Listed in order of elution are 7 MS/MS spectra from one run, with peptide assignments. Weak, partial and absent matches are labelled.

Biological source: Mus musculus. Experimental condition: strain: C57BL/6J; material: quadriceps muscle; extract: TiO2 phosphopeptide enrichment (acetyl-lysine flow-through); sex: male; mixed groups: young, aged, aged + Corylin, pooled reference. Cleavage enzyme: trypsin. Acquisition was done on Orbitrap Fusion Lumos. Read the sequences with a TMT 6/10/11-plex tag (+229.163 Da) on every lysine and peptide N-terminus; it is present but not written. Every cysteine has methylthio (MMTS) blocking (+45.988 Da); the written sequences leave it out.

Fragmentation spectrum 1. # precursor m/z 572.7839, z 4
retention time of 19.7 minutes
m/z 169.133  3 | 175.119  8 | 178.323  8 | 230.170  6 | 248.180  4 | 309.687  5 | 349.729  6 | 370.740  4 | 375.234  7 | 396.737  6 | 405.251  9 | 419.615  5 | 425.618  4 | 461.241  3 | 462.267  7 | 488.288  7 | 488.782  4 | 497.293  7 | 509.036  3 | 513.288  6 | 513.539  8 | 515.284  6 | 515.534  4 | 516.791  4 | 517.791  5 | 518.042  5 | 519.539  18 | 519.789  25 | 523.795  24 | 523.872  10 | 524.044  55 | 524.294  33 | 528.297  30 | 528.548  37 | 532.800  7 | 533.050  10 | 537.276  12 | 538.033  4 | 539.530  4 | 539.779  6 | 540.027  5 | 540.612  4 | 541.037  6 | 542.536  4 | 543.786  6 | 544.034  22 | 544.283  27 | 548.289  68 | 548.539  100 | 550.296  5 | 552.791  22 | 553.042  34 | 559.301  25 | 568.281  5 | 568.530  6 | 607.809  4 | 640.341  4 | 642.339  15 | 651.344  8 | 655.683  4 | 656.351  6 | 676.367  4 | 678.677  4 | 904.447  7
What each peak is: 548.539 prec-H3PO4(4+) isotope | 548.289 prec-H3PO4(4+) | 559.301 y10(2+) | 642.339 y12-H3PO4(2+) | 537.276 b7-H3PO4(2+) | 405.251 b5-H3PO4(2+) | 175.119 y1 | 375.234 y3 | 904.447 y8-NH3 | 462.267 y4 | 230.170 intact tag | 568.530 prec-NH3(4+) | 568.281 prec-H2O(4+) | 550.296 y10-H2O(2+) | 309.687 y5(2+) | 370.740 b4(2+) | 461.241 y8(2+)
Proposed peptide: TRPRS[Phospho]PS[Phospho]PVSSERSLSR (0.95)

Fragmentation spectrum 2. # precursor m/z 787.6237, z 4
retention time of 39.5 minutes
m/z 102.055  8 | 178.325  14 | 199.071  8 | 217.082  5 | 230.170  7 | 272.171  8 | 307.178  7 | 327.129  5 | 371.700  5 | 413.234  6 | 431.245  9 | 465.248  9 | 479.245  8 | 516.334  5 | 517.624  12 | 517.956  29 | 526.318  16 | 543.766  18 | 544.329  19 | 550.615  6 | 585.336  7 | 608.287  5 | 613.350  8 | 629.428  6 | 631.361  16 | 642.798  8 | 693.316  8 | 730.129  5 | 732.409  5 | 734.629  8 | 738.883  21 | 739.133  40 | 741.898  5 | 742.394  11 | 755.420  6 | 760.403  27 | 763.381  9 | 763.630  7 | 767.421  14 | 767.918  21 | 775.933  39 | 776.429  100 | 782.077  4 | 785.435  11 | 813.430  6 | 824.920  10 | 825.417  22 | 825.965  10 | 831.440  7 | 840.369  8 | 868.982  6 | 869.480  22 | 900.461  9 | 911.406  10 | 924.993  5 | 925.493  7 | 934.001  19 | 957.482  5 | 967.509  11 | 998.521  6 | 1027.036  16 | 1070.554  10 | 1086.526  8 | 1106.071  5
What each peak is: 775.933 y12-H3PO4(2+) | 760.403 b6 | 544.329 b4 | 526.318 b4-H2O | 631.361 b5 | 742.394 b6-H2O | 824.920 y12(2+) | 431.245 b3 | 900.461 b8-H3PO4 | 272.171 y2 | 102.055 immonium E | 613.350 b5-H2O | 1086.526 b10-H3PO4 | 831.440 b7 | 230.170 intact tag | 868.982 y14-H3PO4(2+) | 629.428 y3 | 813.430 b7-H2O | 413.234 b3-H2O | 732.409 a6 | 957.482 b9-H3PO4 | 516.334 a4
Proposed peptide: GGSISEAS[Phospho]GEESVPLGDRGS[Phospho]QEKPR (0.65); or GGSIS[Phospho]EASGEESVPLGDRGS[Phospho]QEKPR (0.30)
Localization is not certain.

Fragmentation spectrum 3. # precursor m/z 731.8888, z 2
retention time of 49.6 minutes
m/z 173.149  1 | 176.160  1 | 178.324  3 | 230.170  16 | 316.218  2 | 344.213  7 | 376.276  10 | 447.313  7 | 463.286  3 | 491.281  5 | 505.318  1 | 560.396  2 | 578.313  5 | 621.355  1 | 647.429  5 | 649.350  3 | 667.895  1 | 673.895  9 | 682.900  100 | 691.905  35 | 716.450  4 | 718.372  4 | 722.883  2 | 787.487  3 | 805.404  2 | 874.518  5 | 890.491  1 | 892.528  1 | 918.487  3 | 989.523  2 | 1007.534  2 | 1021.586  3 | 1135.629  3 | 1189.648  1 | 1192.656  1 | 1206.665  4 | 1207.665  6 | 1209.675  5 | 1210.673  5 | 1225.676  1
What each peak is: 682.900 prec-H3PO4(2+) | 230.170 intact tag | 376.276 y1 | 344.213 b1 | 447.313 y2 | 491.281 b2 | 647.429 y4 | 874.518 y7-H3PO4 | 578.313 b3 | 718.372 b5-H3PO4 | 716.450 y5-H3PO4 | 1021.586 y8-H3PO4 | 463.286 a2 | 787.487 y6-H3PO4 | 918.487 b7-H3PO4 | 649.350 b4 | 805.404 b6-H3PO4 | 989.523 b8-H3PO4 | 722.883 prec-H2O(2+) | 560.396 y3 | 316.218 a1 | 621.355 a4
Proposed peptide: NFSAS[Phospho]SIAK (0.98)

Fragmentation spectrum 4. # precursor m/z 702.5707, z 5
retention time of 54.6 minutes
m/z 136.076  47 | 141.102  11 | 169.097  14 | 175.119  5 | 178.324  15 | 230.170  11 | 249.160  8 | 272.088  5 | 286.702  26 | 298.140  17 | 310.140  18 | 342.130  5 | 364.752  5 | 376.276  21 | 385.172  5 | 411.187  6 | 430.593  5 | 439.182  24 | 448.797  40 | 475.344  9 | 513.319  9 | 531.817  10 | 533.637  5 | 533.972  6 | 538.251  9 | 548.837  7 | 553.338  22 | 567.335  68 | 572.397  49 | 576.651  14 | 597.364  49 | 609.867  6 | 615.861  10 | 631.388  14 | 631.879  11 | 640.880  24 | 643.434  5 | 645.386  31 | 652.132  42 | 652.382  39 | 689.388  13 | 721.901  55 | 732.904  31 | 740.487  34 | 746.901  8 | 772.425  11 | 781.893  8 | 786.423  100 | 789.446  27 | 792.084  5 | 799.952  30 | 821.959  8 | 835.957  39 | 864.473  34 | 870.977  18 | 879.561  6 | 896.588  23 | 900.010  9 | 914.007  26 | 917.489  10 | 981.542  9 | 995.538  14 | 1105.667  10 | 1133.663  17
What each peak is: 572.397 y3 | 136.076 immonium Y | 864.473 b15(2+) | 740.487 y5 | 645.386 b11(2+) | 799.952 b14(2+) | 914.007 b16(2+) | 286.702 y3(2+) | 439.182 internal-PPDE | 376.276 y1 | 310.140 internal-PPD | 298.140 internal-PAE | 576.651 b15(3+) | 995.538 b17(2+) | 230.170 intact tag | 538.251 internal-PPDEV | 475.344 y2 | 533.972 b14(3+) isotope | 609.867 b10(2+) | 430.593 b11(3+) | 643.434 y4 | 533.637 b14(3+) | 342.130 internal-PDE
Proposed peptide: RGPARPSLPGAPPDEVYLSDS[Phospho]PAEPAPVK (0.70); or RGPARPSLPGAPPDEVYLS[Phospho]DSPAEPAPVK (0.20)
Localization is not certain.

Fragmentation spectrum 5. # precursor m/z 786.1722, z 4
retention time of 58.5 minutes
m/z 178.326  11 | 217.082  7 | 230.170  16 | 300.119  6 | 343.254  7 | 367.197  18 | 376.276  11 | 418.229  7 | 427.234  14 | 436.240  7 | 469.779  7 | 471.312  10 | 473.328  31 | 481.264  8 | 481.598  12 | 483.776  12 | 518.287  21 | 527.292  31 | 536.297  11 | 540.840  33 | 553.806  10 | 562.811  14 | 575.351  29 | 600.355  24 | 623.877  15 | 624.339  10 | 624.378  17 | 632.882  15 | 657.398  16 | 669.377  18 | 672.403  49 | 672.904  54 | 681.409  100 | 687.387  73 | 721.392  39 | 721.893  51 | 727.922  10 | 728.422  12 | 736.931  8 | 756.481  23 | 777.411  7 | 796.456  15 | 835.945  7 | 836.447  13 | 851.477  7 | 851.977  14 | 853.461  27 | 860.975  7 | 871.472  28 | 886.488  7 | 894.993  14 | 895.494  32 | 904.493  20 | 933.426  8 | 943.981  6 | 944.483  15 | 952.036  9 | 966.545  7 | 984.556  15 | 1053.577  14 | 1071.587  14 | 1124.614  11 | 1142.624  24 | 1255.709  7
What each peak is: 687.387 b4 | 672.904 y11-H3PO4(2+) isotope | 721.893 y11(2+) isotope | 672.403 y11-H3PO4(2+) | 721.392 y11(2+) | 540.840 y8(2+) | 473.328 y2 | 575.351 y9-H3PO4(2+) | 871.472 b6 | 853.461 b6-H2O | 600.355 b3 | 1142.624 b9 | 756.481 y5 | 669.377 b4-H2O | 624.378 y10-H3PO4(2+) isotope | 230.170 intact tag | 623.877 y10-H3PO4(2+) | 984.556 b7 | 1053.577 b8-H2O | 851.977 y14-H3PO4(2+) isotope | 894.993 y15-H3PO4(2+) | 1071.587 b8 | 836.447 y13(2+) isotope | 481.598 y11(3+) isotope | 376.276 y1 | 1124.614 b9-H2O | 471.312 b2 | 624.339 y9(2+) | 481.264 y11(3+) | 851.477 y14-H3PO4(2+) | 1255.709 b10 | 835.945 y13(2+) | 966.545 b7-H2O | 343.254 b1 | 217.082 internal-ES | 943.981 y15(2+)
Proposed peptide: LQESPSLSALSETQPPS[Phospho]PARPSVPK (0.99)

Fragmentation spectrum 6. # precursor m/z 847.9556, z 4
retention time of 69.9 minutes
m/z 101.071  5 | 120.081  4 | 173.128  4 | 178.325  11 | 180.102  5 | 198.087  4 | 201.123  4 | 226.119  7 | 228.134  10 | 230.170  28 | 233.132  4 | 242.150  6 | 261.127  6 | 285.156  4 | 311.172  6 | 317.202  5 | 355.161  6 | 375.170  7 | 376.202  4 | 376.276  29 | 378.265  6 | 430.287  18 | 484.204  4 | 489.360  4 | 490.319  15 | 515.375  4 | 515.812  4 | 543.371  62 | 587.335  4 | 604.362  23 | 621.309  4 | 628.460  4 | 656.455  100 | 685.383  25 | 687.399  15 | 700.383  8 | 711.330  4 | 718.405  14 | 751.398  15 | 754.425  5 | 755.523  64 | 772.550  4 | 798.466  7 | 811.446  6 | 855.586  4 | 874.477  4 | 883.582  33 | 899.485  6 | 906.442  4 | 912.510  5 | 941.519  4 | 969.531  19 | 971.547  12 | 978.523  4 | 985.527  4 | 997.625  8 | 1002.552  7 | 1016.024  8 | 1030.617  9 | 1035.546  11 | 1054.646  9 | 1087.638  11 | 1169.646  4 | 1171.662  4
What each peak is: 656.455 b4 | 755.523 b5 | 543.371 b3 | 883.582 b6 | 376.276 y1 | 230.170 intact tag | 604.362 y3 | 430.287 b2 | 490.319 y2 | 751.398 y4 | 687.399 y4-CH4SO | 971.547 y7-CH4SO | 1035.546 y7 | 228.134 internal-VQ | 375.170 internal-NIM[Oxidation] | 226.119 internal-PQ | 355.161 internal-PQE | 261.127 internal-IM[Oxidation] | 242.150 internal-IQ | 101.071 immonium Q | 317.202 b1 | 233.132 internal-IM[Oxidation]-CO | 628.460 a4 | 173.128 internal-SI-CO | 1171.662 y9-CH4SO | 515.375 a3 | 484.204 internal-PQEE | 201.123 internal-SI | 587.335 y3-NH3 | 376.202 y4(2+) | 285.156 internal-IGN | 711.330 internal-PQEENL | 855.586 a6 | 978.523 y6
Proposed peptide: SLLIVQMGPQEENLMIQSIGNIM[Oxidation]NNK (0.60); or SLLIVQM[Oxidation]GPQEENLMIQSIGNIMNNK (0.30)
Localization is not certain.

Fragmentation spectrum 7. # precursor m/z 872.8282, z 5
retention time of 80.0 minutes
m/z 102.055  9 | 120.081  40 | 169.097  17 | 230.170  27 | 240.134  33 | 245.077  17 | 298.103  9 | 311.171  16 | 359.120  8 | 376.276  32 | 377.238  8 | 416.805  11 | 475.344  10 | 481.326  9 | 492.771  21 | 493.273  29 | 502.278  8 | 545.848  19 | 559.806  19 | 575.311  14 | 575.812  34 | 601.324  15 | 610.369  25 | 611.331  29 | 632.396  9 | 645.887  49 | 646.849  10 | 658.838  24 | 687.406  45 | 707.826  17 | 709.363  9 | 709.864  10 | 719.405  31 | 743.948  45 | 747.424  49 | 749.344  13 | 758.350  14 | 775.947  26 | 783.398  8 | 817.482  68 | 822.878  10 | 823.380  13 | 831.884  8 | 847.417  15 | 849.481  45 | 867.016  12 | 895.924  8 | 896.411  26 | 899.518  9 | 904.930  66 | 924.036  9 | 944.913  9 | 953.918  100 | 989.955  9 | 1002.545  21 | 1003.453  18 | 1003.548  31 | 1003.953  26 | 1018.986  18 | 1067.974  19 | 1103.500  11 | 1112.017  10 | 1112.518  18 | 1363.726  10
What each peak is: 953.918 b13(2+) | 817.482 y10-CH4SO(2+) | 904.930 b13-H3PO4(2+) | 645.887 y7(2+) | 743.948 y9-CH4SO(2+) | 849.481 y10(2+) | 687.406 y8-CH4SO(2+) | 120.081 immonium F | 376.276 y1 | 719.405 y8(2+) | 230.170 intact tag | 896.411 b12(2+) | 1003.953 b14(2+) isotope | 775.947 y9(2+) | 610.369 y6(2+) | 658.838 b9-H3PO4(2+) | 1067.974 b15(2+) | 545.848 y5(2+) | 559.806 b7(2+) | 1018.986 b15-H3PO4(2+) | 1112.518 b17-H3PO4(2+) isotope | 1003.453 b14(2+) | 245.077 internal-ED | 707.826 b9(2+) | 601.324 b8-H3PO4(2+) | 847.417 b12-H3PO4(2+) | 758.350 b10(2+) | 749.344 b10-H2O(2+) | 823.380 b11-H2O(2+) isotope | 1103.500 b16(2+) | 416.805 y3(2+) | 475.344 y2 | 1112.017 b17-H3PO4(2+) | 822.878 b11-H2O(2+) | 709.864 b10-H3PO4(2+) isotope | 709.363 b10-H3PO4(2+) | 944.913 b13-H2O(2+) | 481.326 y4(2+) | 102.055 immonium E | 831.884 b11(2+) | 359.120 internal-DEN | 377.238 b1
Proposed peptide: FVLEREDT[Phospho]DTFEDVEADENVFLM[Oxidation]AEEEKVK (0.99)